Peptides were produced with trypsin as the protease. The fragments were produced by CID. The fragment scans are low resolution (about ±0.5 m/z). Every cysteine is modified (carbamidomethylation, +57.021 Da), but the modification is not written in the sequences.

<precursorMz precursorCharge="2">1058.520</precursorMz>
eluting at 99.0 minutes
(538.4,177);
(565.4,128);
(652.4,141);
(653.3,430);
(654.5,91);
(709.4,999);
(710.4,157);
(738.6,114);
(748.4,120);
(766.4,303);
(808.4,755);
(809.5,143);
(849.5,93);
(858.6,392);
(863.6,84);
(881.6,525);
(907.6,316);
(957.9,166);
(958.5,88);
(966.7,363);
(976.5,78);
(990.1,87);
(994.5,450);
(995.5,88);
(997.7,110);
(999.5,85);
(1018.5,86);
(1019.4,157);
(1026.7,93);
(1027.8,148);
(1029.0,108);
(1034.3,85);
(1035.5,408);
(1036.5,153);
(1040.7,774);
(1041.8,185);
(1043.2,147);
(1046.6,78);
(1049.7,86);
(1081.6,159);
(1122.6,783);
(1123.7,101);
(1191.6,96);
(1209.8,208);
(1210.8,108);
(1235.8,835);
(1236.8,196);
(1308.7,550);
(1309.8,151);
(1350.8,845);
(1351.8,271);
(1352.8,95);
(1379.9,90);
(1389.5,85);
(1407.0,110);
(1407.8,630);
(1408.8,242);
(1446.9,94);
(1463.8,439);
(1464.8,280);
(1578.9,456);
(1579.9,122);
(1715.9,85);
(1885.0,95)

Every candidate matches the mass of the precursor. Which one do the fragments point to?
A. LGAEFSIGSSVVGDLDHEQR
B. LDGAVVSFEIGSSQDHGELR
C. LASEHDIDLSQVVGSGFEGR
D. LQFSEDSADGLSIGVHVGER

It is C, LASEHDIDLSQVVGSGFEGR. Match counts for b and y ions: 1 for A, 0 for B, 24 for C and 2 for D.

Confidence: almost certain
Annotation: y5 (565.4), y6 +S (652.4), y7 +G (709.4), y8 +V (808.4), y9 +V (907.6), y10 +Q (1035.5), y11 +S (1122.6), y12 +L (1235.8), y13 +D (1350.8), y14 +I (1463.8), y15 +D (1578.9), y16 +H (1715.9), y16++ (858.6), y18++ +SE (966.7), b5 (538.4), b6 +D (653.3), b7 +I (766.4), b8 +D (881.6), b9 +L (994.5), b10 +S (1081.6), b12 +QV (1308.7), b13 +V (1407.8), b14 +G (1464.8), b18 (1885.0), y10-NH3 (1018.5), b7-H2O (748.4), b8-H2O (863.6), b9-H2O (976.5), b11-H2O (1191.6), b14-H2O or y14-NH3 (1446.9), p-H2O++ (1049.7), y7 iso1 (710.4), y8 iso1 (809.5), b9 iso1 (995.5), y10 iso1 (1036.5), y11 iso1 (1123.7), y12 iso1 (1236.8), b12 iso1 (1309.8), y13 iso1 (1351.8), b13 iso1 (1408.8), y15 iso1 (1579.9)